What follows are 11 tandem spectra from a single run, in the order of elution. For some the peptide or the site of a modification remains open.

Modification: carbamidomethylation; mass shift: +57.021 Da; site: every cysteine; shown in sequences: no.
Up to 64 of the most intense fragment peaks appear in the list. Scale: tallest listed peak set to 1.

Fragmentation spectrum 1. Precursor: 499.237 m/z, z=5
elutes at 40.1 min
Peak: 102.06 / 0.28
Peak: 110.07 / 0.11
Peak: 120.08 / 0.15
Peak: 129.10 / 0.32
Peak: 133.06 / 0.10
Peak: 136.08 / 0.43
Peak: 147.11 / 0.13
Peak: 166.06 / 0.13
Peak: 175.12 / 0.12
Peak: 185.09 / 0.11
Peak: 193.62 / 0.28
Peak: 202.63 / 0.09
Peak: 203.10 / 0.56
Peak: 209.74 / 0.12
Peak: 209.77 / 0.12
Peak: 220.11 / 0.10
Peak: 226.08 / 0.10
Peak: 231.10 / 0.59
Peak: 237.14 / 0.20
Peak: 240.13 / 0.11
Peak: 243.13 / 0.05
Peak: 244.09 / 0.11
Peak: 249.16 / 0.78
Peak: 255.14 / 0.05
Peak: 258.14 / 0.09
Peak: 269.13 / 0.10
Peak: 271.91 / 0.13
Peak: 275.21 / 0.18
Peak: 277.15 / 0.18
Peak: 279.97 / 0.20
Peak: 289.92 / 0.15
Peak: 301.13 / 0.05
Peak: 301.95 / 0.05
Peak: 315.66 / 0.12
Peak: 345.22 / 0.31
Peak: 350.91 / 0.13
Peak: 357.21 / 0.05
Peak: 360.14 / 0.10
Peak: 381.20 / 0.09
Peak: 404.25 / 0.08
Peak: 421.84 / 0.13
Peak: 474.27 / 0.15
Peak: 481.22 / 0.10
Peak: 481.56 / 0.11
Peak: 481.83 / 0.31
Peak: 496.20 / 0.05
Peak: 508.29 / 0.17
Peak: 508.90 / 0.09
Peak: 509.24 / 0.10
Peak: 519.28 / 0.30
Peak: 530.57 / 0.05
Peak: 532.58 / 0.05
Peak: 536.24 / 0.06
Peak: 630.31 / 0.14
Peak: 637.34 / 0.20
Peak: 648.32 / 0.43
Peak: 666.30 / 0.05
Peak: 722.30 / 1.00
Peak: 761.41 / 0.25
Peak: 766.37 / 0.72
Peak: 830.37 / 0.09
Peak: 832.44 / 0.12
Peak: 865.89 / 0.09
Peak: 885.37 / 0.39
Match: VHYHEFNKEEQM[+15.9949]AALEDEKK picked at isotope +1 (very high)
Modifications: oxidation on M12 | Molecular formula: C108H163N29O37S
Peak annotations: 147.11 y1; 275.21 y2; 404.25 y3; 202.63 y3++; 519.28 y4; 648.32 y5; 761.41 y6; 381.20 y6++; 832.44 y7; 237.14 b2; 269.13 b4++; 666.30 b5; 481.22 b11+++; 830.37 b13++; 865.89 b14++; 129.10 y1-H2O; 193.62 y3-H2O++; 630.31 y5-H2O; 315.66 y5-H2O++; 102.06 imm. E; 110.07 imm. H; 120.08 imm. F; 136.08 imm. Y; 481.56 b11+++ 13C

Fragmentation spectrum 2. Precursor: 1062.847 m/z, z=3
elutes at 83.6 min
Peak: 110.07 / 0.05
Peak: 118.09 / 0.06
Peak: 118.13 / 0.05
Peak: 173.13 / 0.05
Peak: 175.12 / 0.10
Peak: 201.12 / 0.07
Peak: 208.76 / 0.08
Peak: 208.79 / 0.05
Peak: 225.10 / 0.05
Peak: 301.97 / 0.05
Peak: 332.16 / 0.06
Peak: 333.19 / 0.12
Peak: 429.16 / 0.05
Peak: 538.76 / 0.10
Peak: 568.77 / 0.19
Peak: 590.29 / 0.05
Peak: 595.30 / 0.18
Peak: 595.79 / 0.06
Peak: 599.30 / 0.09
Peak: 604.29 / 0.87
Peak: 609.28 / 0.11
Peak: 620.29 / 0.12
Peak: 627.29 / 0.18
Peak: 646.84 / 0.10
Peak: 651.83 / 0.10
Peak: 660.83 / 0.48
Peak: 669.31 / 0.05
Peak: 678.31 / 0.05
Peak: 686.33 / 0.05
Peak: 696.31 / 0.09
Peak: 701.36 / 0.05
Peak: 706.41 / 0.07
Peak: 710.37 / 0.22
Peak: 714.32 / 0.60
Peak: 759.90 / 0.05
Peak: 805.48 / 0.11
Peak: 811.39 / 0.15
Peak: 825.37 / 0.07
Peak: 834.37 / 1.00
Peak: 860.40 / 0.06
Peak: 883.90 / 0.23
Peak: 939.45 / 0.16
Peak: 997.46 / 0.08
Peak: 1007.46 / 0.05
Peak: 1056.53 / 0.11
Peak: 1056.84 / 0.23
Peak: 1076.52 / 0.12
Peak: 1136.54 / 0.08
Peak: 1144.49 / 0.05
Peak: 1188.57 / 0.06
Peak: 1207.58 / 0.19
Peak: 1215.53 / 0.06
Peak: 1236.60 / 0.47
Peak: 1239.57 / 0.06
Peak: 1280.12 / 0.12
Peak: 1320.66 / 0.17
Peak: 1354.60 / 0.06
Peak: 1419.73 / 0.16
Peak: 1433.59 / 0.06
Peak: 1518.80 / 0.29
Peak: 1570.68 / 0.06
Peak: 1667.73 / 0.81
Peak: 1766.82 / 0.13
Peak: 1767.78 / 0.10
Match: SLMASHSPPLDALVVPSEDYHQSEYVSAR picked at isotope +1 (very high)
Modifications: none | Molecular formula: C139H213N37O47S
Peak annotations: 175.12 y1; 333.19 y3; 939.45 y8; 1076.52 y9; 538.76 y9++; 1239.57 y10; 620.29 y10++; 1354.60 y11; 1570.68 y13; 1667.73 y14; 834.37 y14++; 883.90 y15++; 1236.60 y22++; 1280.12 y23++; 201.12 b2; 332.16 b3; 627.29 b6; 714.32 b7; 1136.54 b11; 568.77 b11++; 1207.58 b12; 604.29 b12++; 1320.66 b13; 660.83 b13++; 1419.73 b14; 710.37 b14++; 1518.80 b15; 759.90 b15++; 825.37 y14-H2O++; 609.28 b6-H2O; 696.31 b7-H2O; 651.83 b13-H2O++; 701.36 b14-H2O++; 173.13 a2; 599.30 a6; 686.33 a7; 1056.84 prec-NH3+++; 225.10 internal SH; 429.16 internal PSED; 110.07 imm. H

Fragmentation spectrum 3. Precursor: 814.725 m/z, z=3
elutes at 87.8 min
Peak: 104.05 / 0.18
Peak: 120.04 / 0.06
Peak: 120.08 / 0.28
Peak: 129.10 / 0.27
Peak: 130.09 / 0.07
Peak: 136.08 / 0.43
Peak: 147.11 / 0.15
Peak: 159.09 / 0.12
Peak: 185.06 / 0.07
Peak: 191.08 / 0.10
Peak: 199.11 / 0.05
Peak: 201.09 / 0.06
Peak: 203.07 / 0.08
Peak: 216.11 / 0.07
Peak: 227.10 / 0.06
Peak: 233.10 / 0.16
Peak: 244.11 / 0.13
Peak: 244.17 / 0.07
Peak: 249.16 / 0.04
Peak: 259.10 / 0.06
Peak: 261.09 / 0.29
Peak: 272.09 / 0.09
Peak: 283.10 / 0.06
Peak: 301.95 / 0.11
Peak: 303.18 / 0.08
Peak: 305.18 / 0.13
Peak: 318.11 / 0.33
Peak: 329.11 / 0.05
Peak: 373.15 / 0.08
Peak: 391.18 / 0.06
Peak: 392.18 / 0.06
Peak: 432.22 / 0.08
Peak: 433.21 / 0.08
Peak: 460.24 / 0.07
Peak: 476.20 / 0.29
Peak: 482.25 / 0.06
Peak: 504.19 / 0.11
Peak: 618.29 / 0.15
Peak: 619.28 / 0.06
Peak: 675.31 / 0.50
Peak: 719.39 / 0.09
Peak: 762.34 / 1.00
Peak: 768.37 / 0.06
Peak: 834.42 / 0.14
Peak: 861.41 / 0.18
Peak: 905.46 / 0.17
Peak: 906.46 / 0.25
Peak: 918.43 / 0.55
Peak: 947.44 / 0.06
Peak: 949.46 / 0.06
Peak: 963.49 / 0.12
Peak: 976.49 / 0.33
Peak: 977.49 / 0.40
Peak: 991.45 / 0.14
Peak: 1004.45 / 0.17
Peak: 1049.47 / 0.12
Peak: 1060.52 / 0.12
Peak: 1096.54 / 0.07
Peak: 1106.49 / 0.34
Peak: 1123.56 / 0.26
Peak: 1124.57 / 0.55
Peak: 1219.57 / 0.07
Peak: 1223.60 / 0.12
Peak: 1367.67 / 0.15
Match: EKAVAEN[+0.9840]GFLYLGMGVSGGEEGAR (high)
Modifications: deamidation on N7 | Molecular formula: C105H164N28O37S
Peak annotations: 303.18 y3; 432.22 y4; 618.29 y6; 675.31 y7; 762.34 y8; 861.41 y9; 918.43 y10; 1049.47 y11; 1106.49 y12; 1219.57 y13; 947.44 b9; 1060.52 b10; 1223.60 b11; 392.18 b8-NH3++; 201.09 internal AE; 433.21 internal N[+0.9840]GFL; 104.05 imm. M; 120.08 imm. F; 136.08 imm. Y

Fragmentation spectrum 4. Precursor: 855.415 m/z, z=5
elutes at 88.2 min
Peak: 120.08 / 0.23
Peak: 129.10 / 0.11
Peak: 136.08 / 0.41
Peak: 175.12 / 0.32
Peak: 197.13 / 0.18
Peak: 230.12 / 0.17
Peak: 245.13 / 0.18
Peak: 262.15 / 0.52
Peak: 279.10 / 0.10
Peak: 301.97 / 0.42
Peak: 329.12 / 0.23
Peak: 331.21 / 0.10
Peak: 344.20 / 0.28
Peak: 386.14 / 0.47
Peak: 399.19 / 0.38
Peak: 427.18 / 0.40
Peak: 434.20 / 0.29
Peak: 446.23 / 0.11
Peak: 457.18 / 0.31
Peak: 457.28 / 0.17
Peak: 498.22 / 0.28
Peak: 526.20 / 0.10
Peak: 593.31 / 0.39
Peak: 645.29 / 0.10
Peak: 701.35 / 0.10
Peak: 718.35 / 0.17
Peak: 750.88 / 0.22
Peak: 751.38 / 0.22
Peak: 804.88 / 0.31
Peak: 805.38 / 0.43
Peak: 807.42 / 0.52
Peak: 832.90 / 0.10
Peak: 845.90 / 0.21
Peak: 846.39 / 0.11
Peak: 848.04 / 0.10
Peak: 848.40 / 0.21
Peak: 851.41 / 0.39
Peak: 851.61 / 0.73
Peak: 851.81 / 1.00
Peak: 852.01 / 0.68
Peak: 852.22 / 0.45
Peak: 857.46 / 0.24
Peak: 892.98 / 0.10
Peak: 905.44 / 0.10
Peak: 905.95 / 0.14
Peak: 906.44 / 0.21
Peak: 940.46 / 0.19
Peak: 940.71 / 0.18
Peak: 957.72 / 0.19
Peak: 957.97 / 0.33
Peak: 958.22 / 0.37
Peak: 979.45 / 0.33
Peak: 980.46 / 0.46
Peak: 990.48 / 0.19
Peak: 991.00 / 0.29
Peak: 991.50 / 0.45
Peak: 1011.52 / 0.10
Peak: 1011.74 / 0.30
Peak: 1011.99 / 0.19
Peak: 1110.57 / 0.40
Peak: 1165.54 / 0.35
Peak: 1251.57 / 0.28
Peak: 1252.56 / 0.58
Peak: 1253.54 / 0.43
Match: QTDVAFLESEKDTYRDDGSTASAAVLVGNHLYVANVGDSR picked at isotope +2 (moderate) or QTDVAFLESEKDTYRDDGSTASAAVLVGN[+0.9840]HLYVANVGDSR picked at isotope +1 (very low)
Peak annotations for the first candidate: 175.12 y1; 262.15 y2; 434.20 y4; 718.35 y7; 980.46 y9; 701.35 y13++; 750.88 y14++; 807.42 y15++; 230.12 b2; 1165.54 b21++; 245.13 y2-NH3; 427.18 b4-NH3; 498.22 b5-NH3; 645.29 b6-NH3; 805.38 b14-H2O++; 851.41 prec-H2O^5; 851.61 prec-NH3^5; 120.08 imm. F; 136.08 imm. Y; 751.38 y14++ 13C; 851.81 prec-NH3^5 13C; 852.01 prec-NH3^5 13C2; 852.22 prec-NH3^5 13C3

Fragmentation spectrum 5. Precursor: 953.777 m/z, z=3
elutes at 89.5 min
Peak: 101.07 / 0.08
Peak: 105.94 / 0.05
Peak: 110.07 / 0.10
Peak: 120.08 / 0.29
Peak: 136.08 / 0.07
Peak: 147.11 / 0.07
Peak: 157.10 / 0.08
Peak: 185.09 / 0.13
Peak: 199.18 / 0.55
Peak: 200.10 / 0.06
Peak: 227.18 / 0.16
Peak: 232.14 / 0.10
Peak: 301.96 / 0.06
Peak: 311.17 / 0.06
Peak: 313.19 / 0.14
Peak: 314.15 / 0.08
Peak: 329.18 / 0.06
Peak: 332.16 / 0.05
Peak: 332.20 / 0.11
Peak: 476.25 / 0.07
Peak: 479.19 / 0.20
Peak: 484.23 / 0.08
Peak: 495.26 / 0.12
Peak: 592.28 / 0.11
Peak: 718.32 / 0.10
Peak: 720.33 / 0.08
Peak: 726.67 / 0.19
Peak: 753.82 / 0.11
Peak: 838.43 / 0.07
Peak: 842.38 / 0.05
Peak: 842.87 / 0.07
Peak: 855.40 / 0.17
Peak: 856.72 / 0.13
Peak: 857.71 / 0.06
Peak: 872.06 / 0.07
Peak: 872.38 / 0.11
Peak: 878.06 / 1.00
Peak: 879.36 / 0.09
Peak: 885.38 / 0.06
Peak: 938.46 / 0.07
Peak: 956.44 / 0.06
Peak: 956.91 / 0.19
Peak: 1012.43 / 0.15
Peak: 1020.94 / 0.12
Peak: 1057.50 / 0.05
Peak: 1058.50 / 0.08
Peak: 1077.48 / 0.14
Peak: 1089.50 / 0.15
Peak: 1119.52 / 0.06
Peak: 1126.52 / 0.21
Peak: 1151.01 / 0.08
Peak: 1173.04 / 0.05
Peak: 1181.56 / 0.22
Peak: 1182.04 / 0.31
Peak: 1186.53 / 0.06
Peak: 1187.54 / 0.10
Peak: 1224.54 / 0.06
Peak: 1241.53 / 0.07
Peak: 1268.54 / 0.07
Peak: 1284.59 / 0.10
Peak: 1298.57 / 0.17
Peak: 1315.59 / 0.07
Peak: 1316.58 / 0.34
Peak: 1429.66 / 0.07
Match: IIPSFM[+15.9949]LQGGDFTHGNGMGGESIYGEK picked at isotope +1 (high)
Modifications: oxidation on M6 | Molecular formula: C125H188N32O41S2
Peak annotations: 147.11 y1; 1298.57 y13; 718.32 y14++; 842.38 y16++; 956.91 y19++; 1020.94 y20++; 1077.48 y21++; 1151.01 y22++; 1224.54 y23++; 1316.58 y25++; 878.06 y25+++; 227.18 b2; 1182.04 b23++; 1012.43 y20-NH3++; 1173.04 b23-H2O++; 199.18 a2; 1429.66 prec++; 314.15 internal PSF-H2O; 332.16 internal PSF; 479.19 internal PSFM[+15.9949]; 592.28 internal PSFM[+15.9949]L; 720.33 internal PSFM[+15.9949]LQ; 101.07 imm. Q; 110.07 imm. H; 120.08 imm. F; 136.08 imm. Y; 842.87 y16++ 13C

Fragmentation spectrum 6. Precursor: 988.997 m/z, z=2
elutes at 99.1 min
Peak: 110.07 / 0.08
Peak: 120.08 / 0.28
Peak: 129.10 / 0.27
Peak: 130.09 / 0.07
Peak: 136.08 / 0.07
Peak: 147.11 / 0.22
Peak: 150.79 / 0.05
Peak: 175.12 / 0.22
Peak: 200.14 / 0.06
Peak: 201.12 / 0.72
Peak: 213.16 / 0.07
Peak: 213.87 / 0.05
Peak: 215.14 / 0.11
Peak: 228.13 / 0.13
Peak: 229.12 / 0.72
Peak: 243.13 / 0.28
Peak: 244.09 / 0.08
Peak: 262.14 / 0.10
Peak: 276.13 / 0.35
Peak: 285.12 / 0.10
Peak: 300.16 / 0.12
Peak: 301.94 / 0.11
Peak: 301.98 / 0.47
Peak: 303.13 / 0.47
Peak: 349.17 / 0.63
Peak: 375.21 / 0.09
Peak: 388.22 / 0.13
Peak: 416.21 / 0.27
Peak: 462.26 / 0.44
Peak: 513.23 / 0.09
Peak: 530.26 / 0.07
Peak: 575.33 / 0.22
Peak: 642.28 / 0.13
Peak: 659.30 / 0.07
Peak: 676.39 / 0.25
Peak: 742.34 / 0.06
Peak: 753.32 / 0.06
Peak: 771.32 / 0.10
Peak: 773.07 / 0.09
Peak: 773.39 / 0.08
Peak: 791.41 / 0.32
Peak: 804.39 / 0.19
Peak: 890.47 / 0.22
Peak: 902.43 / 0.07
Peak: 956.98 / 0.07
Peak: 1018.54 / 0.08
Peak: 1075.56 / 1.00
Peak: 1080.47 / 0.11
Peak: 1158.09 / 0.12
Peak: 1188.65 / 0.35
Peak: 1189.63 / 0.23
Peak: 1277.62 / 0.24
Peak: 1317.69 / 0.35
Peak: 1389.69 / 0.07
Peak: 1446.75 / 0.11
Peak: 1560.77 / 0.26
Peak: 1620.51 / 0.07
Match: TSNLNEELGQVDTILSDK picked at isotope +1 (very high)
Modifications: none | Molecular formula: C82H138N22O34
Peak annotations: 147.11 y1; 262.14 y2; 349.17 y3; 462.26 y4; 575.33 y5; 676.39 y6; 791.41 y7; 890.47 y8; 1018.54 y9; 1075.56 y10; 1188.65 y11; 1317.69 y12; 1446.75 y13; 1560.77 y14; 303.13 b3; 416.21 b4; 530.26 b5; 659.30 b6; 129.10 y1-H2O; 130.09 y1-NH3; 285.12 b3-H2O; 513.23 b5-NH3; 642.28 b6-NH3; 771.32 b7-NH3; 388.22 a4; 200.14 internal NL-CO; 201.12 internal LS; 215.14 internal TI; 228.13 internal NL; 243.13 internal EL; 244.09 internal NE; 300.16 internal ELG

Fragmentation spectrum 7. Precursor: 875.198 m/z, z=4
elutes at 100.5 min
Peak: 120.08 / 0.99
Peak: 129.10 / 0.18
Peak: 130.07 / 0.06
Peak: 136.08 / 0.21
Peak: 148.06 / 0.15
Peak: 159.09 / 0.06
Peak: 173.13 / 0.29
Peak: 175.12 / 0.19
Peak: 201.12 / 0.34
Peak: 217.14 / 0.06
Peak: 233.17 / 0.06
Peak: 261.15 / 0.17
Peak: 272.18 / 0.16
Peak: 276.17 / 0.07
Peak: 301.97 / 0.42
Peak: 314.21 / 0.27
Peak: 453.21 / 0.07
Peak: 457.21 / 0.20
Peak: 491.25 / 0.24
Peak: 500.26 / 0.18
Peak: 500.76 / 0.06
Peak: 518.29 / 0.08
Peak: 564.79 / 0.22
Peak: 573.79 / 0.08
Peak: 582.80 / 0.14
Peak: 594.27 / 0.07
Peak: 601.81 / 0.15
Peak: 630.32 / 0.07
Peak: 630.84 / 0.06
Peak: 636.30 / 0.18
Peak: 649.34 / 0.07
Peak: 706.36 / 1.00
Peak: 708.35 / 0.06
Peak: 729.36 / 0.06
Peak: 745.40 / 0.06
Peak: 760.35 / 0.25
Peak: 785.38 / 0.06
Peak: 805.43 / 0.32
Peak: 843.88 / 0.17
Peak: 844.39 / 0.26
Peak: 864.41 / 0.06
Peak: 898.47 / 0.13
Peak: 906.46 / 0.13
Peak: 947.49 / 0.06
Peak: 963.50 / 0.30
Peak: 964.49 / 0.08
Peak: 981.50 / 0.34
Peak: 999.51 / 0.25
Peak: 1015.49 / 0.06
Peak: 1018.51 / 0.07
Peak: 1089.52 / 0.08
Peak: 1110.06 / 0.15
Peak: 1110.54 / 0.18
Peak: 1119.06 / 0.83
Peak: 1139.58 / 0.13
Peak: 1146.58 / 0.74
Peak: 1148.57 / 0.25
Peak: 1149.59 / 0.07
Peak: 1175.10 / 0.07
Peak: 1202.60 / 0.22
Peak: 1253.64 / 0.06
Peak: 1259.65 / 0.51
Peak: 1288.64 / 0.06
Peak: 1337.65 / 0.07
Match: IRAEEEGLTFIPPFDHPDVIAGQGTVGMEITR picked at isotope +2 (high)
Modifications: none | Molecular formula: C155H243N41O49S
Peak annotations: 175.12 y1; 276.17 y2; 518.29 y4; 649.34 y5; 706.36 y6; 805.43 y7; 906.46 y8; 963.50 y9; 1148.57 y11; 1119.06 y21++; 785.38 b7; 898.47 b8; 999.51 b9; 500.26 b9++; 1146.58 b10; 573.79 b10++; 1259.65 b11; 630.32 b11++; 1202.60 y12-NH3; 601.81 y12-NH3++; 1110.06 y21-H2O++; 1110.54 y21-NH3++; 981.50 b9-H2O; 491.25 b9-H2O++; 564.79 b10-H2O++; 1337.65 b25-NH3++; 173.13 internal TV-CO; 201.12 internal TV; 457.21 internal PPFD; 594.27 internal PPFDH; 120.08 imm. F

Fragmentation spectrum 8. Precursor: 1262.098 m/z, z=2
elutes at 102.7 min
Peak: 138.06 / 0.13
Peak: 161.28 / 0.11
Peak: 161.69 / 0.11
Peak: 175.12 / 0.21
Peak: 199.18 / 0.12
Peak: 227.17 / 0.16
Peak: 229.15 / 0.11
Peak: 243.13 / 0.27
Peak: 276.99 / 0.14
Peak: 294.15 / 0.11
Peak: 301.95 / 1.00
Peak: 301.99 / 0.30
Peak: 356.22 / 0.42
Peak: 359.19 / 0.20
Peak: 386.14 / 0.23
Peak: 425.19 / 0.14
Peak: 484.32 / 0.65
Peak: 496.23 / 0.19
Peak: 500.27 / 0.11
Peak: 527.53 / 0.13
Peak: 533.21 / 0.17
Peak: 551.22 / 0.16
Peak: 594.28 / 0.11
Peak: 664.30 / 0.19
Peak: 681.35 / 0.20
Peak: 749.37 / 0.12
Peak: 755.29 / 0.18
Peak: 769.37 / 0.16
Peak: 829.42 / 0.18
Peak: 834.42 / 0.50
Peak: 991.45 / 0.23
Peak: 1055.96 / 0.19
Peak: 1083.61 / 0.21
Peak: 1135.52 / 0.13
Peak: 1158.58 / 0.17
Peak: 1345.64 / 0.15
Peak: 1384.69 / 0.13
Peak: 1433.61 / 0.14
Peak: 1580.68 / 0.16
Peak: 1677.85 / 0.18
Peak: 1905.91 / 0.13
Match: ELLVNEMLGTTDENEPLQAMM[+15.9949]K picked at isotope +1 (moderate) or ELLVNEMLGTTDENEPLQAM[+15.9949]MK picked at isotope +1 (very low)
Peak annotations for the first candidate: 294.15 y2; 425.19 y3; 496.23 y4; 834.42 y7; 1580.68 y14; 243.13 b2; 356.22 b3; 829.42 b7; 681.35 b6-NH3

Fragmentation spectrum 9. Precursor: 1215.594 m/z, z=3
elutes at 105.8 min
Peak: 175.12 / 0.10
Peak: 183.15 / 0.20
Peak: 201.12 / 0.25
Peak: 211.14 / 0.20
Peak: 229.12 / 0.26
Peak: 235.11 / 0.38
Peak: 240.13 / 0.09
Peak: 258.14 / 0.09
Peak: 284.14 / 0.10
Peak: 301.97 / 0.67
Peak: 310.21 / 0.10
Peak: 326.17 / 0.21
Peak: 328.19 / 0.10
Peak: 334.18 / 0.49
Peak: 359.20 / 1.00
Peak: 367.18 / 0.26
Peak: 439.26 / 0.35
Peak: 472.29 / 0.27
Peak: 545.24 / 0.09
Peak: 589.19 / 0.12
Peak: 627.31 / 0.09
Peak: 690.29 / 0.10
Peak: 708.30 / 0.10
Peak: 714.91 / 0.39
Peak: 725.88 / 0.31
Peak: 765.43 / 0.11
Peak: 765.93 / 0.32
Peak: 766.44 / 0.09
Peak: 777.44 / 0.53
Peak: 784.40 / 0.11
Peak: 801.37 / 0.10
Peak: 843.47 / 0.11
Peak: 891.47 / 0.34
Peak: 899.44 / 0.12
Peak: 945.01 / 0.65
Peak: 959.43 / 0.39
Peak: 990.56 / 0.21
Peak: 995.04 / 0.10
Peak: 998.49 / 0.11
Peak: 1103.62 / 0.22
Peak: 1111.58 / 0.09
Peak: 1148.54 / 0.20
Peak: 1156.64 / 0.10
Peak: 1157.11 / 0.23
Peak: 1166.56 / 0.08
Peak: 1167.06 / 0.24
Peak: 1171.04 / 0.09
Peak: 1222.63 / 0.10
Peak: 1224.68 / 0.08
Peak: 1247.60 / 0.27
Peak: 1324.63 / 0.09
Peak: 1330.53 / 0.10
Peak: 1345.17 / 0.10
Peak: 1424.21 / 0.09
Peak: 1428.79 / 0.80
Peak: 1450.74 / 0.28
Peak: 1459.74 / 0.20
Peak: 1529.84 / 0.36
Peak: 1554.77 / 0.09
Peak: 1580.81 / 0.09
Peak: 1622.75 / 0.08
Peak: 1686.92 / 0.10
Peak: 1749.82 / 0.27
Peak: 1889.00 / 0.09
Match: GTVGM[+15.9949]TYTQEDMPWTIEGVTPDIIVNPHAIPSR picked at isotope +3 (high)
Modifications: oxidation on M5 | Molecular formula: C160H249N41O52S2
Peak annotations: 175.12 y1; 359.20 y3; 472.29 y4; 777.44 y7; 891.47 y8; 990.56 y9; 1103.62 y10; 1428.79 y13; 714.91 y13++; 1529.84 y14; 765.43 y14++; 843.47 y16++; 1156.64 y21++; 258.14 b3; 1330.53 b12; 240.13 b3-H2O; 545.24 b6-H2O; 708.30 b7-H2O; 326.17 internal PDI; 439.26 internal PDII; 627.31 internal PWTIE; 765.93 y14++ 13C

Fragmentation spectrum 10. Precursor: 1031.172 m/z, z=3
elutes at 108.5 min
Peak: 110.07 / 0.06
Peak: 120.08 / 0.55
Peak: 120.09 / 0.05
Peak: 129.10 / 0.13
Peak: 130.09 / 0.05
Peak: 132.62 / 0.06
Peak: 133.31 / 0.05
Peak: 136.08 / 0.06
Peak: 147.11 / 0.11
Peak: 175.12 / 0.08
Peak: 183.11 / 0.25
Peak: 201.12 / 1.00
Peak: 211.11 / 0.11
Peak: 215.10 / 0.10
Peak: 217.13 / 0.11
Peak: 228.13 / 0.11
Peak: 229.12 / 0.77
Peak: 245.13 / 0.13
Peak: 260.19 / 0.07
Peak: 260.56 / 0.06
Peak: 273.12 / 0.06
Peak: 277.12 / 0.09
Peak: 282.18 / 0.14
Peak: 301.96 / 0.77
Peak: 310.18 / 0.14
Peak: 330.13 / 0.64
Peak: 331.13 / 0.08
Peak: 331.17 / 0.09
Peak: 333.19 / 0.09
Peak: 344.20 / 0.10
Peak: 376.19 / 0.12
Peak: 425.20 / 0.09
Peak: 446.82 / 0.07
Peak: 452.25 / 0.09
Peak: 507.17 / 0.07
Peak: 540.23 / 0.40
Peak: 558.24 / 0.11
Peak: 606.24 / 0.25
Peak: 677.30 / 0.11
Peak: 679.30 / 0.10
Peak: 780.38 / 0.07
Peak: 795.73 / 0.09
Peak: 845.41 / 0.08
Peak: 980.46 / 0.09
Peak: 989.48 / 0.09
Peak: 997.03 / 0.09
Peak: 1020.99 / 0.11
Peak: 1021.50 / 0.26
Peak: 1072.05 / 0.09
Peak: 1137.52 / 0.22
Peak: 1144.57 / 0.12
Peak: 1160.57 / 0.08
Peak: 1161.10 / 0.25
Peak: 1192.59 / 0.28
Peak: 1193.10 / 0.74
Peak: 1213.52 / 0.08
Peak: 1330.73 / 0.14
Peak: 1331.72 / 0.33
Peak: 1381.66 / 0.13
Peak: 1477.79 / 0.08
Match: EVVDDFPFVAM[+15.9949]DTEFPGIVCRPVGTFK picked at isotope +3 (high)
Modifications: oxidation on M11 | Molecular formula: C141H210N32O42S2
Peak annotations: 147.11 y1; 452.25 y4; 1330.73 y12; 1477.79 y13; 1020.99 y18++; 1192.59 y21++; 229.12 b2; 558.24 b5; 129.10 y1-H2O; 130.09 y1-NH3; 211.11 b2-H2O; 310.18 b3-H2O; 425.20 b4-H2O; 540.23 b5-H2O; 201.12 a2; 330.13 internal VDD; 344.20 internal PFV; 677.30 internal PFVAM[+15.9949]D; 120.08 imm. F; 1021.50 y18++ 13C; 1331.72 y12 13C

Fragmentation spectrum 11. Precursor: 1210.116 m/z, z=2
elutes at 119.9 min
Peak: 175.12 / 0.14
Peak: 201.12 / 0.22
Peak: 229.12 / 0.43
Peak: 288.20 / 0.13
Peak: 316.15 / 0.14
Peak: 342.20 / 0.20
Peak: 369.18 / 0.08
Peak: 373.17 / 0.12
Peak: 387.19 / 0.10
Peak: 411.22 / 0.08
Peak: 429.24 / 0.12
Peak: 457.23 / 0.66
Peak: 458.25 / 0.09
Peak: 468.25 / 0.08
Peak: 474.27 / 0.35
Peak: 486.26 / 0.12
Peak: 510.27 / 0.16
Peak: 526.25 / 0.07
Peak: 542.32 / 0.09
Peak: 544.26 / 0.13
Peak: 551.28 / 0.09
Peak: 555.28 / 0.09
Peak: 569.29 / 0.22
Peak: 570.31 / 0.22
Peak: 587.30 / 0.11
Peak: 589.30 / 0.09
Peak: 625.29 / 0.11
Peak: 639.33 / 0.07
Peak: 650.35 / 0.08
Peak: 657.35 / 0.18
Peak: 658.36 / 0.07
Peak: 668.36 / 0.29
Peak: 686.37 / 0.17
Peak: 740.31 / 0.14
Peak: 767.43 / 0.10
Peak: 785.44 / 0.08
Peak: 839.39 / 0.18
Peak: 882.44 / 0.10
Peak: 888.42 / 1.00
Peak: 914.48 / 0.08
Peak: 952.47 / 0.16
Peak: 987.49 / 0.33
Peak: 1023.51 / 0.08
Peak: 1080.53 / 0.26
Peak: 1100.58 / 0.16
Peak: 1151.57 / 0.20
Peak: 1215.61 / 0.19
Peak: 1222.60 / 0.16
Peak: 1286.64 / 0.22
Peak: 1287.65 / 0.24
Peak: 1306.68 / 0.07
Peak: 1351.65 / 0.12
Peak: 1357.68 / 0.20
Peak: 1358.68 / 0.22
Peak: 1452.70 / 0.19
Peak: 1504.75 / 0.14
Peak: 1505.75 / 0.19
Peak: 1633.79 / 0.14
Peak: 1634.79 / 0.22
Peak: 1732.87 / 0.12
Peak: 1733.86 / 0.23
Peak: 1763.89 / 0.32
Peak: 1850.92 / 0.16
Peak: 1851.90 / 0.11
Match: LGSEVTVVEFAADIVPAMDGEIR picked at isotope +1 (very high)
Modifications: none | Molecular formula: C106H172N26O36S
Peak annotations: 175.12 y1; 288.20 y2; 474.27 y4; 589.30 y5; 888.42 y8; 987.49 y9; 1100.58 y10; 1215.61 y11; 1286.64 y12; 1357.68 y13; 1504.75 y14; 1633.79 y15; 1732.87 y16; 387.19 b4; 486.26 b5; 587.30 b6; 686.37 b7; 785.44 b8; 914.48 b9; 369.18 b4-H2O; 468.25 b5-H2O; 569.29 b6-H2O; 668.36 b7-H2O; 767.43 b8-H2O; 201.12 internal VT; 229.12 internal EV; 316.15 internal SEV; 373.17 internal GSEV; 429.24 internal EVTV; 1287.65 y12 13C; 1358.68 y13 13C; 1505.75 y14 13C; 1634.79 y15 13C; 1733.86 y16 13C

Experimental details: Derived from Arabidopsis thaliana. The sample: strain: Columbia-0; genotype: wild type. Digestion was done with trypsin. Acquisition details: instrument Q Exactive HF, fragmentation HCD.